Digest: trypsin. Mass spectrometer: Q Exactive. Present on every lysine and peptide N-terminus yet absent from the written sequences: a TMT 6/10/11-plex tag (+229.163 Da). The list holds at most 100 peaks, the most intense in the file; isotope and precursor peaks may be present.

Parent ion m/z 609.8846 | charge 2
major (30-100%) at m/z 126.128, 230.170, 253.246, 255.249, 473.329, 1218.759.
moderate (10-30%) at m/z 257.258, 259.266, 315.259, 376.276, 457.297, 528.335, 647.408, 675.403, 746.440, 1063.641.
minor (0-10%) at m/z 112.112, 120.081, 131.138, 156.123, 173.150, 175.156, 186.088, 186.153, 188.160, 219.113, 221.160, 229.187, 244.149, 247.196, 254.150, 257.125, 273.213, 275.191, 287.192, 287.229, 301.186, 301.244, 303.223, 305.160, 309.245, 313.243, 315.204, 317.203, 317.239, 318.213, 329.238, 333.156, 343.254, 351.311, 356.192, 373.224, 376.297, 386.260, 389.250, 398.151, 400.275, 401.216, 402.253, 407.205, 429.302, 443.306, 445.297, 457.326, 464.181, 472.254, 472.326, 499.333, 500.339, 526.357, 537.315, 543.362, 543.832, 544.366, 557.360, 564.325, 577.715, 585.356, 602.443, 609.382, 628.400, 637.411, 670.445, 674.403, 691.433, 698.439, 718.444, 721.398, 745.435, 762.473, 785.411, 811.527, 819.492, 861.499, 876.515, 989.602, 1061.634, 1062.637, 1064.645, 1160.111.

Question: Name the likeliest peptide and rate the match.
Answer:
* LGGAFAPK (0.99)

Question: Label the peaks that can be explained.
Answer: 120.081: Imm-F, 126.128: reporter ion, 131.138: reporter ion, 186.088: internal GGA, 230.170: cleaved tag, 315.259: a1, 333.156: internal GGAF, 343.254: b1, 373.224: y5-17^2, 376.276: y1, 400.275: b2, 429.302: a3, 457.297: b3, 473.329: y2, 500.339: a4, 526.357: y3-18, 528.335: b4, 544.366: y3, 647.408: a5, 674.403: y4-17, 675.403: b5, 691.433: y4, 718.444: a6, 746.440: b6, 762.473: y5, 819.492: y6, 876.515: y7, 1218.759: precursor

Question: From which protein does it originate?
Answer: 40S ribosomal protein S4 (KIW84_034093, A0A9D5B0S8, Pisum sativum), residues 83 to 90; the same sequence is also encoded elsewhere (other genes: 3).

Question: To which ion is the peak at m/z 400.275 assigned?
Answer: What appears at m/z 400.275 is b2, namely the first 2 residues (LG), charge 1+.

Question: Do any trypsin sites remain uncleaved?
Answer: No site was missed.